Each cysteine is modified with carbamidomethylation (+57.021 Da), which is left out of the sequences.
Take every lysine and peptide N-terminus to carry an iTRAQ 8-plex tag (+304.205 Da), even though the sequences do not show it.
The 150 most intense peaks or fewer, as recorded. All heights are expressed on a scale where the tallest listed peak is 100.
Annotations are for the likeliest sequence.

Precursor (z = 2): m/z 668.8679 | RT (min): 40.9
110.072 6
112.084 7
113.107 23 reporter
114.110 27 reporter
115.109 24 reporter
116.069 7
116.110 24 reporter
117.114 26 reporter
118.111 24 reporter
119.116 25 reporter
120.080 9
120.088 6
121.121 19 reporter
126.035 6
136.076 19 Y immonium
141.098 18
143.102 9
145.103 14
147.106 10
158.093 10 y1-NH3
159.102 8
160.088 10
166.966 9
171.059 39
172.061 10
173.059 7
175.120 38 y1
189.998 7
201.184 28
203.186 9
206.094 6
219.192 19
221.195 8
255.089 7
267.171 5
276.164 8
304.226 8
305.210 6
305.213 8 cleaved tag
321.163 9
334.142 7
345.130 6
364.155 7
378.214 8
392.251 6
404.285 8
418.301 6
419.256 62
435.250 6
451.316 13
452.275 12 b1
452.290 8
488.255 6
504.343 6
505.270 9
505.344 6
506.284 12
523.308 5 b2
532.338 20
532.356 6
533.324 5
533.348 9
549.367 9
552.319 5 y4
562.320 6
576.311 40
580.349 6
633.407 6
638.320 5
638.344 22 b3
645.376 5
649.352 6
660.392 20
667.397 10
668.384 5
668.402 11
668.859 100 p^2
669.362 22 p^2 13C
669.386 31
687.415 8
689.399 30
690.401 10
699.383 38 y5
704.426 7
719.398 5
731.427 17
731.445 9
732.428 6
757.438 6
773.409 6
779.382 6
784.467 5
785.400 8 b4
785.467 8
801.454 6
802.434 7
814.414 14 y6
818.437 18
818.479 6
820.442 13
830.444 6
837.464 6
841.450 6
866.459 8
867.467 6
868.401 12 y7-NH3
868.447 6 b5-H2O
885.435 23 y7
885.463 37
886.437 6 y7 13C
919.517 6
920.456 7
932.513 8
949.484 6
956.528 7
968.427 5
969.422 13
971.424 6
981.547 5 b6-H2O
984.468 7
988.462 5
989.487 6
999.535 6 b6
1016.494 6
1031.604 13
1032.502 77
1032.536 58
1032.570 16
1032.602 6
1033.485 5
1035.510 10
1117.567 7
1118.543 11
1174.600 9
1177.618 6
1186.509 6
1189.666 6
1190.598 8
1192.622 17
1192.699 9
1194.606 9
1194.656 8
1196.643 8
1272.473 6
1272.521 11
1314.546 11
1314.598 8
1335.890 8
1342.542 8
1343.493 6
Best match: FADFTIYR (confidence 0.90)
Modified residues: only the fixed ones
Elemental formula: C57[13C]7H93N14[15N]O16
Precursor mass error: +6.2 ppm
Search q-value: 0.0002
Protein: Protein AATF (Aatf, Q9JKX4)
Protein positions: 322-329
Measured neutral mass: 1335.721 Da
Order not shown by the fragments: T5-I6

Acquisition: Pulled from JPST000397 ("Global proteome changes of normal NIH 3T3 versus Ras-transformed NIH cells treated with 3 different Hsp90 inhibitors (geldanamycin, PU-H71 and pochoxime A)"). The sample material stems from Mus musculus. enzyme=trypsin. Measurements were performed with TripleTOF 5600 as the instrument.